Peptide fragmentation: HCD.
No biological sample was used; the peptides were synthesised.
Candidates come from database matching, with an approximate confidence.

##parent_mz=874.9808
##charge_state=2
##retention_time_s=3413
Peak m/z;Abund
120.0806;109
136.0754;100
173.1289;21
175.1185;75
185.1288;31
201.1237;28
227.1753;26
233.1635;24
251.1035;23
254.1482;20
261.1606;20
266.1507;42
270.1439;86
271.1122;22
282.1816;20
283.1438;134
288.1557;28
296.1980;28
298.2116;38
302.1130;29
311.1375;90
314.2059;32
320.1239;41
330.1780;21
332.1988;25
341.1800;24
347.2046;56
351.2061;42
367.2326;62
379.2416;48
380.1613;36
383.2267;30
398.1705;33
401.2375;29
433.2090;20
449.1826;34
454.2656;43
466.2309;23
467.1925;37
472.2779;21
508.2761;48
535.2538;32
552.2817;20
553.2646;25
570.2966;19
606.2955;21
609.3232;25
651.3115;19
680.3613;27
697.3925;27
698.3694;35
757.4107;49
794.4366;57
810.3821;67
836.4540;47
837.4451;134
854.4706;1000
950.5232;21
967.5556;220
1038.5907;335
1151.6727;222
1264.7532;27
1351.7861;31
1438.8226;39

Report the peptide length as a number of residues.
Number of residues: 16.

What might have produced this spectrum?
1. FYSSLLALPPALETAR | 99%

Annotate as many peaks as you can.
{"854.4706": "y(8)+", "1038.5907": "y(10)+", "1151.6727": "y(11)+", "967.5556": "y(9)+", "837.4451": "y(8)-NH3+", "283.1438": "a(2)+", "120.0806": "immonium F", "136.0754": "immonium Y", "311.1375": "b(2)+", "270.1439": "int SSL-H2O", "175.1185": "y(1)+", "347.2046": "y(3)+", "757.4107": "y(7)+", "508.2761": "int PPALE", "836.4540": "y(8)-H2O+", "266.1507": "int PPA", "1438.8226": "y(14)+", "298.2116": "int LLA", "467.1925": "b(4)-H2O+", "380.1613": "b(3)-H2O+", "398.1705": "b(3)+", "314.2059": "int SLL", "1351.7861": "y(13)+", "185.1288": "int LA", "401.2375": "int SSLL", "288.1557": "int SSL", "296.1980": "int SLL-H2O", "201.1237": "int SL", "1264.7532": "y(12)+", "227.1753": "int LL", "609.3232": "int PPALET", "251.1035": "int YS", "950.5232": "y(9)-NH3+", "330.1780": "y(3)-NH3+", "173.1289": "int SL-CO", "282.1816": "int ALP"}

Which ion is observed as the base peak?
m/z 854.4706 represents y(8)+, namely the last 8 residues (PPALETAR), charge 1+.

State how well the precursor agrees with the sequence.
-2.2 ppm, based on a calculated m/z of 874.9827.

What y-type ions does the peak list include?
y1, y3, y7, y8, y9, y10, y11, y12, y13 and y14.